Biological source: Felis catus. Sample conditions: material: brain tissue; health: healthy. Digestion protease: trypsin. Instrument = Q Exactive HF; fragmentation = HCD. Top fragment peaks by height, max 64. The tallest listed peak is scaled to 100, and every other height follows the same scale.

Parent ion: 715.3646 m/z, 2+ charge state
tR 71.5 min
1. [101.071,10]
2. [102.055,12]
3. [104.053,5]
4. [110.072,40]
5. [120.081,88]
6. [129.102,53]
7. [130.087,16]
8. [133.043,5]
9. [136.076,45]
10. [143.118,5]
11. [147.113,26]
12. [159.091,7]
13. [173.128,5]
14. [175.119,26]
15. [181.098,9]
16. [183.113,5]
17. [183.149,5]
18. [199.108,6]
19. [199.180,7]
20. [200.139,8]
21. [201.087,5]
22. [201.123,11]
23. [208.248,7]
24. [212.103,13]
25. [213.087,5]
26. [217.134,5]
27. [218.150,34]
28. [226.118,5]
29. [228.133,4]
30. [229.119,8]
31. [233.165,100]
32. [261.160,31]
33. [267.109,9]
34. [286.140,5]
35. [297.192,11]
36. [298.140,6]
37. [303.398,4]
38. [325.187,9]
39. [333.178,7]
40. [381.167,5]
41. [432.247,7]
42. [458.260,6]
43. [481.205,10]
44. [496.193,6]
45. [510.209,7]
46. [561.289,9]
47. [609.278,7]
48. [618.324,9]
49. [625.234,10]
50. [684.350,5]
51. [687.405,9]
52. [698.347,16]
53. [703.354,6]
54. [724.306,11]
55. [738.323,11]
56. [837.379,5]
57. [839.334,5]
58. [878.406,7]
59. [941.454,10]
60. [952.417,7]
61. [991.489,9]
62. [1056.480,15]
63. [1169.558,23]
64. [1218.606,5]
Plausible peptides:
* FIIDGWHEVDAK	99%
Calculated monoisotopic mass: 1428.7038 Da; Precursor mass error: +7.6 ppm; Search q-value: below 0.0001; Protein match: 3-hydroxyacyl-CoA dehydrogenase (HADH, A0ABI7YAW0); Protein's organism: Felis catus; Residues whose order the peaks leave open: F1-I2, G5-W6
Marked peaks: immonium E at 102.055; immonium H at 110.072; immonium F at 120.081; y1-H2O at 129.102; y1-NH3 at 130.087; y1 at 147.113; immonium W at 159.091; y2-H2O at 200.139; y2-NH3 at 201.123; y2 at 218.150; internal-ID at 229.119; a2 at 233.165; b2 at 261.160; internal-HE at 267.109; internal-IDG at 286.140; y3 at 333.178; internal-GWH at 381.167; y4 at 432.247; internal-HEVD at 481.205; internal-DGWH at 496.193; internal-GWHE at 510.209; y5 at 561.289; y6 at 698.347; y8 at 941.454; y9 at 1056.480; y10 at 1169.558